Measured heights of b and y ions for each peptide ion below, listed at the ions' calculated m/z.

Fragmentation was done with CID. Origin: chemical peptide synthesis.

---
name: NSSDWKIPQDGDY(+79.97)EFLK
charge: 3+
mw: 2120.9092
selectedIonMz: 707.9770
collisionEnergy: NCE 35
mz_array: [960.924, 646.266, 917.408, 831.400, 859.895, 951.386, 672.297, 766.855, 586.273, 988.409, 1004.440, 1066.413, 528.759, 1291.524, 404.141, 590.221, 779.338, 614.783, 858.333, 928.452, 1171.538, 390.172, 476.197, 533.710, 536.308, 718.315, 1056.511, 359.661, 416.203, 447.686, 597.739, 793.812, 894.365, 931.867, 202.082, 260.197, 289.114, 407.265, 702.808]
intensity_array: [999, 849, 519, 210, 200, 160, 130, 90, 70, 70, 70, 70, 60, 60, 50, 50, 50, 40, 40, 40, 40, 30, 30, 30, 30, 30, 30, 20, 20, 20, 20, 20, 20, 20, 10, 10, 10, 10, 10]
assignment: ["y15^2", "y10^2", "y14^2", "b7", "y13^2", "y7", "b12^2", "y12^2", "b10^2", "b16^2", "y16^2", "y8", "b9^2", "y10", "b4", "b5", "y5", "b11^2", "b14^2", "b8", "b10", "y5^2", "y7^2", "y8^2", "y4", "b6", "b9", "b6^2", "b7^2", "y6^2", "y9^2", "b13^2", "y6", "b15^2", "b2", "y2", "b3", "y3", "y11^2"]

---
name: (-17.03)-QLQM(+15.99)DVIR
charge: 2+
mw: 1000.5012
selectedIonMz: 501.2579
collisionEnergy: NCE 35
mz_array: [288.203, 714.313, 353.182, 389.200, 649.334, 827.397, 175.119, 615.244, 387.271, 225.123, 445.742, 325.171, 777.392]
intensity_array: [999, 879, 709, 689, 669, 639, 559, 430, 380, 90, 50, 30, 20]
assignment: ["y2", "b6", "b3", "y6^2", "y5", "b7", "y1", "b5", "y3", "b2", "y7^2", "y5^2", "y6"]

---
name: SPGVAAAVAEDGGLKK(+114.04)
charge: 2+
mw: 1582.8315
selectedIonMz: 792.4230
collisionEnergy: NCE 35
mz_array: [671.870, 731.405, 931.484, 662.349, 616.378, 341.182, 653.362, 1101.590, 1030.553, 748.907, 968.468, 700.381, 1243.664, 724.399, 853.441, 389.251, 860.447, 559.356, 622.336, 1025.490, 1172.627, 261.156, 1323.690, 412.219, 1195.595, 554.293, 586.817, 502.335, 1082.511, 1342.733, 483.256, 515.780, 242.114, 551.299, 466.246, 1399.754, 1496.807]
intensity_array: [999, 969, 869, 849, 809, 759, 599, 559, 549, 509, 500, 410, 370, 340, 330, 310, 310, 290, 290, 270, 270, 260, 260, 230, 220, 210, 190, 160, 150, 150, 140, 130, 80, 80, 40, 40, 20]
assignment: ["y13^2", "y6", "y8", "b15^2", "y5", "b4", "b8", "y10", "y9", "y15^2", "b11", "y14^2", "y12", "b9", "b10", "y2", "y7", "y4", "y12^2", "b12", "y11", "y1", "b15", "b5", "b14", "b7", "y11^2", "y3", "b13", "y13", "b6", "y9^2", "b3", "y10^2", "y8^2", "y14", "y15"]

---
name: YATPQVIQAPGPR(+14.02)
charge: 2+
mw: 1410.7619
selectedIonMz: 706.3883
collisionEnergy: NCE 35
mz_array: [538.814, 589.338, 440.262, 752.441, 639.357, 1076.621, 511.299, 972.515, 660.335, 851.510, 773.419, 901.478, 336.155, 979.568, 561.267, 235.108, 490.288, 624.857, 1223.642]
intensity_array: [999, 370, 200, 200, 170, 140, 130, 100, 90, 70, 60, 60, 30, 30, 20, 10, 10, 10, 10]
assignment: ["y10^2", "y11^2", "y4", "y7", "y6", "y10", "y5", "b9", "b6", "y8", "b7", "b8", "b3", "y9", "b5", "b2", "y9^2", "y12^2", "b12"]

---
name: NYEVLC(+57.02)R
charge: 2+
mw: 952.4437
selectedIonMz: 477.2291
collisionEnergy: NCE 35
mz_array: [676.345, 278.114, 448.234, 547.302, 407.156, 506.225, 335.150, 420.208, 619.309, 779.339, 175.119]
intensity_array: [999, 450, 400, 380, 230, 210, 130, 100, 70, 30, 20]
assignment: ["y5", "b2", "y3", "y4", "b3", "b4", "y2", "y6^2", "b5", "b6", "y1"]

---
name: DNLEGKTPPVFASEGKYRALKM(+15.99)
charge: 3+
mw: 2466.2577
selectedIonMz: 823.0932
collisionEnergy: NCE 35
mz_array: [855.421, 905.980, 998.538, 1063.059, 1087.566, 758.368, 797.434, 970.027, 982.550, 1031.024, 708.869, 1151.613, 491.779, 657.320, 1198.610, 343.161, 472.204, 635.327, 806.929, 995.505, 1051.542, 529.225, 634.370, 1269.647, 294.148, 599.809, 925.529, 1111.593, 1416.730, 478.269, 526.275, 678.843, 771.875, 1119.601, 1485.722, 399.221, 407.232, 428.214, 463.268, 556.300]
intensity_array: [999, 939, 878, 318, 273, 257, 227, 166, 151, 151, 121, 121, 106, 91, 91, 76, 76, 76, 76, 76, 76, 61, 61, 61, 45, 45, 45, 45, 45, 30, 30, 30, 30, 30, 30, 15, 15, 15, 15, 15]
assignment: ["b8", "y16^2", "y18^2", "y19^2", "b20^2", "b7", "y6", "y17^2", "y8", "b19^2", "y12^2", "b21^2", "y8^2", "b6", "b11", "b3", "b4", "b12^2", "y14^2", "b18^2", "b10", "b5", "y5", "b12", "y2", "b11^2", "y7", "y9", "y12", "y4", "b10^2", "b13^2", "b15^2", "y20^2", "b14", "y6^2", "y3", "b8^2", "y7^2", "y9^2"]

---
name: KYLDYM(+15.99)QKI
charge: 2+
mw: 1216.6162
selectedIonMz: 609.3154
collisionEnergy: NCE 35
mz_array: [520.277, 698.354, 1089.529, 926.465, 958.434, 813.381, 535.291, 543.768, 830.375, 405.250, 683.340, 292.166, 388.255, 260.197, 1086.529, 545.268, 407.194, 415.691, 479.721]
intensity_array: [999, 909, 899, 739, 589, 539, 430, 310, 270, 260, 240, 150, 110, 90, 90, 60, 40, 20, 20]
assignment: ["b4", "y5", "y8", "y7", "b7", "y6", "y4", "b8^2", "b6", "b3", "b5", "b2", "y3", "y2", "b8", "y8^2", "y6^2", "b6^2", "b7^2"]

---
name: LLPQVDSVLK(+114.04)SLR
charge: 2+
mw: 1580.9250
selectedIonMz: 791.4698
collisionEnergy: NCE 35
mz_array: [678.386, 1031.584, 375.235, 617.373, 730.457, 916.557, 1130.653, 734.928, 1207.704, 1355.764, 852.483, 965.567]
intensity_array: [999, 40, 30, 30, 30, 30, 30, 20, 20, 20, 10, 10]
assignment: ["y11^2", "y8", "y3", "y4", "y5", "y7", "y9", "y12^2", "b10", "y11", "b8", "b9"]

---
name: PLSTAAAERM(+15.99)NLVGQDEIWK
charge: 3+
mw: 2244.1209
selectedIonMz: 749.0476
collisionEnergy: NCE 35
mz_array: [1017.999, 974.494, 875.426, 636.324, 888.441, 685.858, 923.959, 852.922, 579.782, 575.319, 817.404, 818.404, 835.912, 470.261, 690.346, 714.369, 741.378, 956.975, 333.192, 541.298, 900.433, 298.176, 399.224, 446.276, 487.751, 612.335, 778.398, 544.293, 674.832, 1044.514, 1087.578, 1201.621, 1271.641]
intensity_array: [999, 390, 350, 320, 310, 200, 180, 130, 80, 60, 60, 50, 50, 40, 40, 40, 40, 40, 30, 30, 30, 20, 20, 20, 20, 20, 20, 10, 10, 10, 10, 10, 10]
assignment: ["y18^2", "y8", "y7", "b12^2", "y15^2", "b13^2", "y16^2", "y14^2", "b11^2", "y4", "y13^2", "y6", "b16^2", "b5", "y5", "b14^2", "b8", "b18^2", "y2", "b6", "b17^2", "b3", "b4", "y3", "y8^2", "b7", "b15^2", "y9^2", "y11^2", "b10", "y9", "y10", "b12"]

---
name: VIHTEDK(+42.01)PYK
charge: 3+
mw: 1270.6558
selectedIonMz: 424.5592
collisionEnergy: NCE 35
mz_array: [407.229, 586.801, 530.259, 577.334, 563.282, 204.118, 580.309, 213.160, 348.172, 433.224, 147.113, 346.684, 692.361, 289.171, 350.219, 461.729, 865.441, 310.176, 290.658, 695.336, 411.206, 451.266, 481.751, 226.137, 922.452]
intensity_array: [999, 380, 320, 220, 170, 160, 130, 120, 110, 110, 80, 80, 80, 70, 70, 70, 70, 60, 50, 40, 30, 30, 30, 20, 20]
assignment: ["y3", "y9^2", "y8^2", "y4", "b9^2", "y3^2", "b5", "b2", "b6^2", "b7^2", "y1", "y5^2", "y5", "y4^2", "b3", "y7^2", "b7", "y2", "b5^2", "b6", "y6^2", "b4", "b8^2", "b4^2", "y7"]

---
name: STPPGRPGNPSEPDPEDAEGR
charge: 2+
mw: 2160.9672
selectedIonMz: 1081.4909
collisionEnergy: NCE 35
mz_array: [1389.639, 773.342, 1730.762, 432.220, 1177.560, 985.422, 987.451, 547.247, 1298.550, 1566.667, 1615.735, 1930.841, 864.432, 1048.517, 1201.497, 1037.975]
intensity_array: [999, 809, 140, 100, 80, 60, 50, 40, 30, 30, 30, 30, 20, 20, 20, 10]
assignment: ["b14", "y7", "b17", "y4", "b12", "y9", "y19^2", "y5", "y12", "y15", "b16", "b19", "b9", "b11", "y11", "y20^2"]